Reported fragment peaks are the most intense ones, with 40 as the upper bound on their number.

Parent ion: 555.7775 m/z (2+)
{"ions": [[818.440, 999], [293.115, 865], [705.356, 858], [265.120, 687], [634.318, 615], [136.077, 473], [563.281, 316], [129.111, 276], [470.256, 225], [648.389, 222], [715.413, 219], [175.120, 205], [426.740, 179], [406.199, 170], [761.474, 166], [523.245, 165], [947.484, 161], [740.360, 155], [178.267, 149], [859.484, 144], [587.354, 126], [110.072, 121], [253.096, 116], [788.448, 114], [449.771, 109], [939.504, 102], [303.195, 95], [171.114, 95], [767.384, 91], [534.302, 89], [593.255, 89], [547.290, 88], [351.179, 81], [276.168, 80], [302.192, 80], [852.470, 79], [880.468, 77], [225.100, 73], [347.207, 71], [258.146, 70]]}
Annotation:
136.077,immonium Y
175.120,y1
265.120,a2
276.168,y2
293.115,b2
347.207,y3
406.199,b3
563.281,y5
634.318,y6
705.356,y7
818.440,y8
947.484,y9
Sequence: YELAASEATR (confidence 0.99)
PTMs: none; Calculated mass: 1109.5353 Da; Error: +4.6 ppm; Protein match: Aldose 1-epimerase protein (RHE_PB00010, Q2K1T9); Location: 94-103; Species: Rhizobium etli; Measured neutral mass: 1109.540 Da; Stretches of unproven order: S6-E7

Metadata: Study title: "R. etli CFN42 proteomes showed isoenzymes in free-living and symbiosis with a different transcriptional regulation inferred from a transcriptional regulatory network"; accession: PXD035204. The biological source of the sample is Rhizobium etli CFN 42. Experimental condition: strain: CFN42; material: bacteroids from root nodules; setting: symbiosis with Phaseolus vulgaris; time: 18 days post-inoculation. Digestion enzyme: trypsin. The spectra come from LTQ, and fragmentation was by HCD.